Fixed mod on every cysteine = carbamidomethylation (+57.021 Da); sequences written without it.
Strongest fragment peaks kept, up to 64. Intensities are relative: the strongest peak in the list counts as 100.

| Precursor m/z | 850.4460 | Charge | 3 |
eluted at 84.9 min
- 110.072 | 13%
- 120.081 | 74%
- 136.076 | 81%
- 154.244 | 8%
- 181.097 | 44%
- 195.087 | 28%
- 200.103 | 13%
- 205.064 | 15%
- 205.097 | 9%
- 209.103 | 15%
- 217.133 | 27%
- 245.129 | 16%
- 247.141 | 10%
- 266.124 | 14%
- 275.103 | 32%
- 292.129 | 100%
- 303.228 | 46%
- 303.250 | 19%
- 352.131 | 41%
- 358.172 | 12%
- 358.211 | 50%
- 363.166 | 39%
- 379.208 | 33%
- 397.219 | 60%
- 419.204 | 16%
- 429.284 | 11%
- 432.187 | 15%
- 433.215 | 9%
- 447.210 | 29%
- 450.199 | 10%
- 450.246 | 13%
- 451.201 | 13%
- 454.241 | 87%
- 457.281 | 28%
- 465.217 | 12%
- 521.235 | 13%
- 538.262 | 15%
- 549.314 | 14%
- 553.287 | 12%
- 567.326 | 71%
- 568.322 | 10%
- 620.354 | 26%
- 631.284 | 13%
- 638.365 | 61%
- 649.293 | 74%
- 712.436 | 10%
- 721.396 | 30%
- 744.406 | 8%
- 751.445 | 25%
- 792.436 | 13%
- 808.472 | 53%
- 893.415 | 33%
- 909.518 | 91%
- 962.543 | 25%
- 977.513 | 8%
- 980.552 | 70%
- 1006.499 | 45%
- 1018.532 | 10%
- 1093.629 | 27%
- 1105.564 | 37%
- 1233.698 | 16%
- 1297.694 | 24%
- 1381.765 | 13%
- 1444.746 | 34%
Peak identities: 397.219 [y4+], 454.241 [y5+], 567.326 [y6+], 638.365 [y7+], 751.445 [y8+], 808.472 [y9+], 909.518 [y10+], 980.552 [y11+], 1093.629 [y12+], 1297.694 [y14+], 292.129 [b2+], 363.166 [b3+], 450.199 [b4+], 521.235 [b5+], 649.293 [b6+], 893.415 [b8+], 1006.499 [b9+], 1105.564 [b10+], 379.208 [y4-H2O+], 962.543 [y11-H2O+], 1233.698 [y14-CH4SO+], 275.103 [b2-NH3+], 432.187 [b4-H2O+], 631.284 [b6-H2O+], 195.087 [internal-GH], 200.103 [internal-QA], 205.064 [internal-GM[Oxidation]], 205.097 [internal-FG], 209.103 [internal-HA], 217.133 [internal-PF-CO], 245.129 [internal-PF], 266.124 [internal-GHA], 352.131 [internal-FGM[Oxidation]], 358.172 [internal-QASA], 358.211 [internal-PFL], 451.201 [internal-VFGM[Oxidation]], 457.281 [internal-PFLV], 465.217 [internal-FGM[Oxidation]L], 110.072 [immonium H], 120.081 [immonium F], 136.076 [immonium Y]
Leading candidate: YQASAQPFLVFGM[Oxidation]LATGLALGHAGI
Match confidence: 99%
Molecular formula: C118H181N29O32S; Calculated monoisotopic mass: 2548.3148 Da; Error: +0.5 ppm; Bonds covered: 18 of 24; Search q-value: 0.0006; Neutral mass: 2548.316 Da

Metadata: The sample was taken from Synechocystis sp. PCC 6803. The proteins had been digested by trypsin. Acquisition instrument: Q Exactive HF.